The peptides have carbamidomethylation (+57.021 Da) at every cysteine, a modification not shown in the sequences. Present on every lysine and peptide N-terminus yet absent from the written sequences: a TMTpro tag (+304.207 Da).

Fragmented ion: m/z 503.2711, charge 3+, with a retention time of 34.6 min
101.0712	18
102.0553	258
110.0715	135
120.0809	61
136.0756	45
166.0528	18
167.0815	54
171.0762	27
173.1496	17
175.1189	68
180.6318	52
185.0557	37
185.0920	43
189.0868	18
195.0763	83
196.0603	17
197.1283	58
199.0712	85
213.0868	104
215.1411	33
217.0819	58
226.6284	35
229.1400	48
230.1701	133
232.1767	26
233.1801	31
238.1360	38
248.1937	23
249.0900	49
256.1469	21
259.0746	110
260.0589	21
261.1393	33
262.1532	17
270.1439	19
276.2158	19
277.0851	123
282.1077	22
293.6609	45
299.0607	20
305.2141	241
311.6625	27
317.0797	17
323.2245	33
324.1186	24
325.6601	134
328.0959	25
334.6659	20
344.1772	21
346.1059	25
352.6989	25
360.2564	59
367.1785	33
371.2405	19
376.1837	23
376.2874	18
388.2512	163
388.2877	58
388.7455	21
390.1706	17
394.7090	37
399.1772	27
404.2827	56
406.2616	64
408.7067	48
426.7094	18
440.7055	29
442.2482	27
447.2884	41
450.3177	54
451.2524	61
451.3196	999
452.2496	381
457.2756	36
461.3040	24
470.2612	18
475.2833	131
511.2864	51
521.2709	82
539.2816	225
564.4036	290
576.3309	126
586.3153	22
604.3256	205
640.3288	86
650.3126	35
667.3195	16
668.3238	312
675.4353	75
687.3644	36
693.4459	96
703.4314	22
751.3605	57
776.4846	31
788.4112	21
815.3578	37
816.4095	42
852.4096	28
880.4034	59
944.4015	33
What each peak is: y1+ at 451.3196, y2+ at 564.4036, y3+ at 693.4459, b1+ at 452.2496, b2+ at 539.2816, b3+ at 668.3238, b4+ at 815.3578, b5+ at 944.4015, y3-H2O+ at 675.4353, y4-CH4SO+ at 776.4846, b2-CH4SO+ at 475.2833, b2-H2O+ at 521.2709, b3-CH4SO+ at 604.3256, b3-H2O+ at 650.3126, b4-CH4SO+ at 751.3605, b5-CH4SO+ at 880.4034, a2+ at 511.2864, a3+ at 640.3288, int M(+15.99)EL at 390.1706, immonium E at 102.0553, intact tag at 305.2141
First choice: M(+15.99)SEM(+15.99)ELK
Estimated confidence: almost certain
Other possibilities: -
Modifications: oxidation on M1 and oxidation on M4
Formula: C51[13C]14H112N10[15N]4O21S2
Monoisotopic mass: 1506.7919 Da
Backbone bonds with an ion: 6 of 6
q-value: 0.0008
Organism: Homo sapiens
Measured neutral mass: 1506.791 Da
Order not shown by the fragments: none

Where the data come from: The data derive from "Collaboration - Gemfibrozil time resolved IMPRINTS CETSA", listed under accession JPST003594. The biological material was derived from Homo sapiens. enzyme=trypsin. MS instrument: Q Exactive | fragmentation: HCD.